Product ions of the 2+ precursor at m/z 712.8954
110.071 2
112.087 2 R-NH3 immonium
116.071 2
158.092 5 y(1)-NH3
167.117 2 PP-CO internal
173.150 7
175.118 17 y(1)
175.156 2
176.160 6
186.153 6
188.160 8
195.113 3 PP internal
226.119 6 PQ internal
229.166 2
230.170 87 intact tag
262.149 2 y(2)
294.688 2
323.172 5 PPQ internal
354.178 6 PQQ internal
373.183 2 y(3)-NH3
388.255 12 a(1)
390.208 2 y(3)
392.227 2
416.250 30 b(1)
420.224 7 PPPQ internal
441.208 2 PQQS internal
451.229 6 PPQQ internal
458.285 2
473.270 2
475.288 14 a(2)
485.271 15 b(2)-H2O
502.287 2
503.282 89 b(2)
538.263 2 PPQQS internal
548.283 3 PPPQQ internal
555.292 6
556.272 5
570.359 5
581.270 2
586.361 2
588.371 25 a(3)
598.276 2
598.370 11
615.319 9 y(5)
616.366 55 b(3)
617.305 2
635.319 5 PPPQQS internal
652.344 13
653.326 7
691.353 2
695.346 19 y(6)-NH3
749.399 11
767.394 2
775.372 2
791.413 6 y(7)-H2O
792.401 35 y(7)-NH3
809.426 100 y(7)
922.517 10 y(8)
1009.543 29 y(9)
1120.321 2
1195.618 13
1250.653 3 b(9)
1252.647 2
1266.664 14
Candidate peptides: {"(+229.16)-WSIPPPQQSR": "confident, 99%"}
Chemical formula: C62[13C]4H102N17[15N]O17 | Calculated mass: 1423.7775 Da | Bonds covered: 7 of 9 | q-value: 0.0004 | Protein match: Ephrin type-A receptor 2 (EPHA2, P29317) | Precursor neutral mass: 1423.776 Da | Residues whose order the peaks leave open: P6-Q7

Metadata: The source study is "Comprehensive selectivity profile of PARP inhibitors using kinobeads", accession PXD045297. Organism: Homo sapiens. The sample: material: lysate mix of HEK293, K-562, HepG2 cells and placenta; method: kinobeads pull-down, TMT labelled. Protease: trypsin.